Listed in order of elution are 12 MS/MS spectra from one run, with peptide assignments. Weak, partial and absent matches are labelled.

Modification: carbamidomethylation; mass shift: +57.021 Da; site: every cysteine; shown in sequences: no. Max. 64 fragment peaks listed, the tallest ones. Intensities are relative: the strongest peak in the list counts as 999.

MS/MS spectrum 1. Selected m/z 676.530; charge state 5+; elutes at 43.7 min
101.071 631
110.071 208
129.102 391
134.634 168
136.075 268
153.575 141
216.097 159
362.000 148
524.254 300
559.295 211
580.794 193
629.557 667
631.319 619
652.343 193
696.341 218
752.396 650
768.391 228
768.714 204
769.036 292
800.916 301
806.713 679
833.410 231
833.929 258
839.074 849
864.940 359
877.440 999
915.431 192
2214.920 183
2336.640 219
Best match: VSSSCLDLPDSTEEKGAPIETLGYHSASNRR selected as M+2 (0.90)
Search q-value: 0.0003
Measured neutral mass: 3377.614 Da (M+2 peak)
Identified fragments: imm. H = 110.071 | imm. Y = 136.075 | y9++ = 524.254 | y10++ = 580.794 | y11++ = 631.319 | y13++ = 752.396 | y21+++ = 768.391 | y14++ = 800.916 | y22+++ = 806.713 | y23+++ = 839.074 | y16++ = 864.940

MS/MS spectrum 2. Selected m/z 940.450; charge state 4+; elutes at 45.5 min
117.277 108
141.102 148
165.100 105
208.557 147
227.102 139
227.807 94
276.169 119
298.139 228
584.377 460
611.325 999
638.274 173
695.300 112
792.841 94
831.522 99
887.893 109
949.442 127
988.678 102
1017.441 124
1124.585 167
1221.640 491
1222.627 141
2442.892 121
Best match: QQLSEMKSHVEDGDIAGAPASSPEAPPAEQDPVQLK selected as M+2 (0.25) or QQ(+0.98)LSEMKSHVEDGDIAGAPASSPEAPPAEQDPVQLK selected as M+1 (0.20) or Q(+0.98)QLSEMKSHVEDGDIAGAPASSPEAPPAEQDPVQLK selected as M+1 (0.15)
Either deamidation, or the instrument picked a heavier isotope.
Measured neutral mass: 3757.771 Da (M+2 peak)
Identified fragments, assuming the first: internal PE = 227.102 | internal PEA = 298.139 | y5+ = 584.377 | y11++ = 611.325 | internal PPAEQD = 638.274 | b14++ = 792.841 | y10+ = 1124.585 | y11+ = 1221.640

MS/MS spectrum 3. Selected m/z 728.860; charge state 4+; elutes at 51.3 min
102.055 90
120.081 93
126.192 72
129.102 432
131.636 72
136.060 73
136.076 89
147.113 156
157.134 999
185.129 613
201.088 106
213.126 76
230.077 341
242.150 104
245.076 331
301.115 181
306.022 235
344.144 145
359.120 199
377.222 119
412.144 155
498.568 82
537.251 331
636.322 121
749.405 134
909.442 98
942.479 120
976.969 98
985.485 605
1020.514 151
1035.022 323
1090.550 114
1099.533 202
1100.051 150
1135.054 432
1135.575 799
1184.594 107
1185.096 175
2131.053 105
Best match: IAGGDEVAEVSFEKETQENKLVCMVK selected as M+2 (0.90)
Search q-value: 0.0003
Measured neutral mass: 2911.411 Da (M+2 peak)
Identified fragments: imm. E = 102.055 | imm. F = 120.081 | y1-H2O+ = 129.102 | y1+ = 147.113 | a2+ = 157.134 | b2+ = 185.129 | internal AE = 201.088 | internal GGD = 230.077 | b3+ = 242.150 | internal DE = 245.076 | internal AGGD = 301.115 | internal DEV = 344.144 | internal GGDE = 359.120 | y3+ = 377.222 | y4+ = 537.251 | y5+ = 636.322 | y6+ = 749.405 | y24+++ = 909.442 | y16-NH3++ = 976.969 | y16++ = 985.485 | y17++ = 1035.022 | y18-H2O++ = 1090.550 | y18++ = 1099.533 | y19++ = 1135.054 | y20++ = 1184.594 | y20++ isotope = 1185.096

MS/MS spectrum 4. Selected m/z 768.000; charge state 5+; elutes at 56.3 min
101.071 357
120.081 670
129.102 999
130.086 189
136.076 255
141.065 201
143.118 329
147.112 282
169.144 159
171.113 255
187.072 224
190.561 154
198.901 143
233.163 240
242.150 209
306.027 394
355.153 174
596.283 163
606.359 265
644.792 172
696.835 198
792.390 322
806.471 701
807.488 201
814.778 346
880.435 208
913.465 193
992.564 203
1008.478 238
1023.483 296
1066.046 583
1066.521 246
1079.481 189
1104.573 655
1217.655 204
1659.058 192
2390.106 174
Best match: ADLQNHLDTAQNALQDKQQELNKITTQLDQVTAK selected as M+2 (0.45) or ADLQNHLDTAQNALQDKQQELN(+0.98)KITTQLDQVTAK selected as M+1 (0.05)
Either deamidation, or the instrument picked a heavier isotope.
Measured neutral mass: 3834.964 Da (M+2 peak)
Identified fragments, assuming the first: imm. Q = 101.071 | y1-H2O+ = 129.102 | y1-NH3+ = 130.086 | y1+ = 147.112 | b2+ = 187.072 | b13++ = 696.835 | b7+ = 792.390 | y21+++ = 814.778 | b9+ = 1008.478 | y10+ = 1104.573 | y11+ = 1217.655

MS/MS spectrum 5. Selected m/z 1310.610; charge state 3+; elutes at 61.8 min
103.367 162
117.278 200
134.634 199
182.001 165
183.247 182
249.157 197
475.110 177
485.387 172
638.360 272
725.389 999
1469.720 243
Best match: GVAHNN(+0.98)LMAMAQETGDNLYWGSVTGSQSNAVSPTPAPR (0.15) or GVAHN(+0.98)NLMAMAQETGDNLYWGSVTGSQSNAVSPTPAPR (0.15) or GVAHNNLMAMAQETGDN(+0.98)LYWGSVTGSQSNAVSPTPAPR (0.15) or GVAHNNLMAMAQETGDNLYWGSVTGSQSNAVSPTPAPR selected as M+1 (0.10)
Either deamidation, or the instrument picked a heavier isotope.
Measured neutral mass: 3928.808 Da
Identified fragments, assuming the first: y6+ = 638.360 | y7+ = 725.389 | y15+ = 1469.720

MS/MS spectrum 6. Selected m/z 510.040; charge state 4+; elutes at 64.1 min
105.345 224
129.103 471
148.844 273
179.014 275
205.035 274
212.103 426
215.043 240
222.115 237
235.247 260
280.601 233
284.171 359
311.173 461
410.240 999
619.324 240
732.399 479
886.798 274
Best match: VPNVPQEALDKLLSFTHK selected as M+1 (0.90)
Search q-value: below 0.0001
Measured neutral mass: 2036.131 Da (M+1 peak)
Identified fragments: y1-H2O+ = 129.103 | internal PN = 212.103 | y2+ = 284.171 | b3+ = 311.173 | b4+ = 410.240 | y5+ = 619.324 | y6+ = 732.399

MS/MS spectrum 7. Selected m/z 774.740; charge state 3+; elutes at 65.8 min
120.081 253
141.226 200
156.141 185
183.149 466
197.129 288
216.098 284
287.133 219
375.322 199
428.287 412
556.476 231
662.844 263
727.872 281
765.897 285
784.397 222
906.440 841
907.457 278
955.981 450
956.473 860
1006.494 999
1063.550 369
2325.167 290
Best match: VPLTVDEIASFGEGSRELFVR selected as M+1 (0.90)
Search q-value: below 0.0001
Measured neutral mass: 2321.198 Da (M+1 peak)
Identified fragments: imm. F = 120.081 | b2+ = 197.129 | y13++ = 727.872 | y16++ = 906.440 | y17++ = 955.981 | y18++ = 1006.494

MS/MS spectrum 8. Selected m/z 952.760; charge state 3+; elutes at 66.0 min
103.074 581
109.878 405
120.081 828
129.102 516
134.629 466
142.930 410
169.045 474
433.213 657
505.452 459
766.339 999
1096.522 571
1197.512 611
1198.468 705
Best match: SSFTFWKDEESSLLGDCVFADSNGR selected as M+2 (0.60)
Measured neutral mass: 2855.258 Da (M+2 peak)
Identified fragments: imm. F = 120.081 | y4+ = 433.213 | y7+ = 766.339 | y11+ = 1197.512

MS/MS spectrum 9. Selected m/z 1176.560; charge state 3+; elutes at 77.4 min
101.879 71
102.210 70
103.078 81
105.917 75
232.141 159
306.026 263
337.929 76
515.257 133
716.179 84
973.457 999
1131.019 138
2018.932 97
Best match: VAEEFFTSLELSPMPPEFWEGSMLEKPADGR selected as M+1 (0.60)
Measured neutral mass: 3526.658 Da (M+1 peak)
Identified fragments: y2+ = 232.141 | y5+ = 515.257 | y17++ = 973.457 | y20++ = 1131.019

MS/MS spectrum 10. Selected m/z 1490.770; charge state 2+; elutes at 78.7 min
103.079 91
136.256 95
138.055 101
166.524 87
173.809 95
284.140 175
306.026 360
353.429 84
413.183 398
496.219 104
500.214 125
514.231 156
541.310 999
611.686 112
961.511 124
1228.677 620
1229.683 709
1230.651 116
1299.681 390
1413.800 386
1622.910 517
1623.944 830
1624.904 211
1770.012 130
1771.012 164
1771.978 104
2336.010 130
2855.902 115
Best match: VSPWETSTSSFFPILAPAVGSYLPPTAR selected as M+2 (0.60)
Measured neutral mass: 2979.525 Da (M+2 peak)
Identified fragments: internal PWE = 413.183 | internal SPWE = 500.214 | internal PWET = 514.231 | y5+ = 541.310 | y9+ = 961.511 | y12+ = 1228.677 | y12+ isotope = 1229.683 | y13+ = 1299.681 | y16+ = 1622.910 | y17+ = 1770.012 | y17+ isotope = 1771.012

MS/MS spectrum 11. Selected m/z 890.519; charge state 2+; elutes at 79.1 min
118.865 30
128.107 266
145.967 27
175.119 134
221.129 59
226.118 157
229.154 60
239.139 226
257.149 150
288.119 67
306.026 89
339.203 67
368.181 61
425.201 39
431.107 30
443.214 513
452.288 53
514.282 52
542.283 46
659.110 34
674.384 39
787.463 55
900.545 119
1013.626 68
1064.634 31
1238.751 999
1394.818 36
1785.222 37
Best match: (+42.01)-ITEGVPQLLIVLTADR (0.85)
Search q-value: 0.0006
Measured neutral mass: 1779.023 Da
Identified fragments: a1+ = 128.107 | y1+ = 175.119 | internal PQ = 226.118 | a2+ = 229.154 | b2-H2O+ = 239.139 | b2+ = 257.149 | internal TEG = 288.119 | internal PQL = 339.203 | b3-H2O+ = 368.181 | b4-H2O+ = 425.201 | b4+ = 443.214 | internal PQLL = 452.288 | b5+ = 542.283 | y6+ = 674.384 | y7+ = 787.463 | y8+ = 900.545 | y9+ = 1013.626 | y11+ = 1238.751 | y13+ = 1394.818

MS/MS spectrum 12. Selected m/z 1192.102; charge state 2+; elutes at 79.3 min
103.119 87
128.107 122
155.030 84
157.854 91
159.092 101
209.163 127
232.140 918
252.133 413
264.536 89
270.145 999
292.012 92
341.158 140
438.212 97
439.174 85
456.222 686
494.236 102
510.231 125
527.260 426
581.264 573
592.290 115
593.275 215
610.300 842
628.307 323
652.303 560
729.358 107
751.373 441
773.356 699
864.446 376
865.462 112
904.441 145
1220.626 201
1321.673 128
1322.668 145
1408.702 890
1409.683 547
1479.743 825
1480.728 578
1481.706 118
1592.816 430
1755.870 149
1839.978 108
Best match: (+42.01)-LNWATYLASTENIIVASFDGR (0.85)
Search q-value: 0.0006
Measured neutral mass: 2382.189 Da
Identified fragments: a1+ = 128.107 | imm. W = 159.092 | y2+ = 232.140 | b2-H2O+ = 252.133 | b2+ = 270.145 | b3-H2O+ = 438.212 | b3+ = 456.222 | y4+ = 494.236 | b4-NH3+ = 510.231 | b4+ = 527.260 | y5+ = 581.264 | b5-H2O+ = 610.300 | b5+ = 628.307 | y6+ = 652.303 | y7+ = 751.373 | b6-H2O+ = 773.356 | y8+ = 864.446 | b7+ = 904.441 | y11+ = 1220.626 | y12+ = 1321.673 | y12+ isotope = 1322.668 | y13+ = 1408.702 | y14+ = 1479.743 | y15+ = 1592.816 | y16+ = 1755.870

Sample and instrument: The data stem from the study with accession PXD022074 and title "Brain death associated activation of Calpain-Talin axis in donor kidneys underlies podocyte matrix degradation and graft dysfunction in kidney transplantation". The biological source of the sample is Homo sapiens. Biopsies homogenised in RIPA with inhibitors; pools of five per outcome separated by SDS-PAGE, lanes cut into horizontal slices, in-gel reduction, alkylation and trypsin digestion; nano-UHPLC-MS/MS on Q Exactive HF, label-free. Sample conditions: run type: fraction series; material: kidney cortex biopsy, pooled; fraction: gel slice 05. The peptides come from proteins digested with trypsin. MS instrument: Q Exactive HF.